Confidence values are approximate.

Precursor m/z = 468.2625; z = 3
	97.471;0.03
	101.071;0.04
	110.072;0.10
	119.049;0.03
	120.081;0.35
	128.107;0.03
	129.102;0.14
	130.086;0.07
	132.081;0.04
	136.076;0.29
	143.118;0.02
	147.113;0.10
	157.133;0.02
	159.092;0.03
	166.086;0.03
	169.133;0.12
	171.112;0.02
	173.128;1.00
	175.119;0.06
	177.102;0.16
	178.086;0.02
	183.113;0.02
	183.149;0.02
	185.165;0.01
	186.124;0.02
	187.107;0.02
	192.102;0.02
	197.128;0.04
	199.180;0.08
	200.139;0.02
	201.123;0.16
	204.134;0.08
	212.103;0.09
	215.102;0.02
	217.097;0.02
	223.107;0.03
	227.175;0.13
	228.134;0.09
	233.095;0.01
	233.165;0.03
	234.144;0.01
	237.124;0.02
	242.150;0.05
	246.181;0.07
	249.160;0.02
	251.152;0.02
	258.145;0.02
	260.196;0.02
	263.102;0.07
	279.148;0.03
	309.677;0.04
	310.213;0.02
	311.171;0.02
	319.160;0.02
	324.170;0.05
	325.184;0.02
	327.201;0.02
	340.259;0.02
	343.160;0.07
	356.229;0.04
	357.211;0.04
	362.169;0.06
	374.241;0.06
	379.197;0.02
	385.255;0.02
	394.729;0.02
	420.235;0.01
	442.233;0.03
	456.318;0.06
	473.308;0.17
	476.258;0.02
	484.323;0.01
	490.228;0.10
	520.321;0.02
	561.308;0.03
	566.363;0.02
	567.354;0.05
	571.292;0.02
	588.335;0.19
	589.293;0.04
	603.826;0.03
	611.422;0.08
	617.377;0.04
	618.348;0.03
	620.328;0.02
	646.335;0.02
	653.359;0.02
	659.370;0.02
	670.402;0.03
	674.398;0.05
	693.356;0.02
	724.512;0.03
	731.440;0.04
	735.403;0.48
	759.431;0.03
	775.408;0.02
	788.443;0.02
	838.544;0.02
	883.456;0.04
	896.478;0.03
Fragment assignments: 147.11 is y1 +K | 204.13 is y2 +G | 319.16 is y3 +D | 646.34 is y6 +DVL | 759.43 is y7 +L | 896.48 is y8 +H | 603.83 is y12^2+ | 653.36 is y13^2+ +V | 197.13 is b2 +PV | 311.17 is b4 +GG | 129.10 is y1-H2O | 130.09 is y1-NH3 | 186.12 is y2-H2O | 187.11 is y2-NH3 | 169.13 is a2 | 110.07 is H immonium
Peptide candidates:
1) PVGGPVHLDVLDGK (probable)
Modifications: none
Error: +2.9 ppm
Share of listed intensity explained: 13%
Backbone bonds with an ion: 9 of 13
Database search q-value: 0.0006
Taxon: Mus musculus
Measured neutral mass: 1401.766 Da
Order not fixed by the main ion series: P5-V6, D9-L11

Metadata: Source organism: Mus musculus. Conditions of this sample: genotype: wild type. For digestion, trypsin was used. Acquisition details: instrument Q Exactive Plus, fragmentation HCD.